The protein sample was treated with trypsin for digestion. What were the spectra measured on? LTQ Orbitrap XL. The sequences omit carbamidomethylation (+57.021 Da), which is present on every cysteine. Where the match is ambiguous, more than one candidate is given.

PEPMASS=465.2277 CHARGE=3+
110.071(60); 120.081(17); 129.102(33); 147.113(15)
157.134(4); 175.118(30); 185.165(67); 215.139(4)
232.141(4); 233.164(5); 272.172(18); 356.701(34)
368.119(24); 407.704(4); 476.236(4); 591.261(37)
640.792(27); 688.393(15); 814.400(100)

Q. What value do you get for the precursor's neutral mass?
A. 1392.661 Da = 3 × (m/z − 1.00728).

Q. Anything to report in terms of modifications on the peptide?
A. No, nothing to report.

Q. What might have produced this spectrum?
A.
* LVDDHPEVQEGR, 99%

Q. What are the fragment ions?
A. 110.071 imm(H), 175.118 y1, 185.165 a2, 232.141 y2, 368.119 internal-DDH, 407.704 y7²⁺, 476.236 y8²⁺, 591.261 y10²⁺, 640.792 y11²⁺, 814.400 y7